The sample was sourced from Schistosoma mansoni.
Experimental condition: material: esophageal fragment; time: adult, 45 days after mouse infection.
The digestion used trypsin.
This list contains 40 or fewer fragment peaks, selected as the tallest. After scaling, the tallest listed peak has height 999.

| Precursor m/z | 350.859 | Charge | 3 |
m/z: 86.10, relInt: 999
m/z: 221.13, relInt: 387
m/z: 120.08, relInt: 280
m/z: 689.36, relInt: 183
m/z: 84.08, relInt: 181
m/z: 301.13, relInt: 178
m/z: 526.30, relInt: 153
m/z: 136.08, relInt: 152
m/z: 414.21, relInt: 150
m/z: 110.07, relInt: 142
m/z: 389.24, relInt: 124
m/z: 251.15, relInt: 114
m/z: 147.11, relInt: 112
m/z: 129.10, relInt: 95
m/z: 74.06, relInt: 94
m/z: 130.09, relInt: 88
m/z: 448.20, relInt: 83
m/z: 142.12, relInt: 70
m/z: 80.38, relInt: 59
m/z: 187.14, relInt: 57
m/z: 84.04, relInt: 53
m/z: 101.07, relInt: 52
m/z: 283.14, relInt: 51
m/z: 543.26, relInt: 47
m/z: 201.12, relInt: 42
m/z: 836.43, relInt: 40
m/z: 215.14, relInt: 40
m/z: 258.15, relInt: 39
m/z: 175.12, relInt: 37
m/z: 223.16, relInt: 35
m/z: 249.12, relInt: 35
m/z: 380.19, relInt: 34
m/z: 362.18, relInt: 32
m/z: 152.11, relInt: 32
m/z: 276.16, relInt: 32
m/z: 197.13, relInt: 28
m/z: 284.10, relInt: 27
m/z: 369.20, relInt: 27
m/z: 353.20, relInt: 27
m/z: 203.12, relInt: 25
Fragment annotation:
y1++: 74.06
imm E-H2O: 84.04
imm K-NH3: 84.08
imm L/I: 86.10
imm H: 110.07
imm F: 120.08
y1-H2O: 129.10
y1-NH3: 130.09
imm Y: 136.08
y1: 147.11
a2: 187.14
b2-H2O: 197.13
b2: 215.14
TF-CO internal: 221.13
HL-CO internal: 223.16
TF internal: 249.12
HL internal: 251.15
y2-H2O: 258.15
y2: 276.16
YH internal: 301.13
HLE-H2O internal: 362.18
HLE internal: 380.19
y3: 389.24
YHL internal: 414.21
FYH internal: 448.20
y4: 526.30
YHLE internal: 543.26
y5: 689.36
y6: 836.43
Candidate: LTFYHLEK
How sure: 0.99
Modified residues: none
Theoretical neutral mass: 1049.5546 Da
Share of listed intensity explained: 90%
Bond coverage: 6 of 7
Protein's organism: Schistosoma mansoni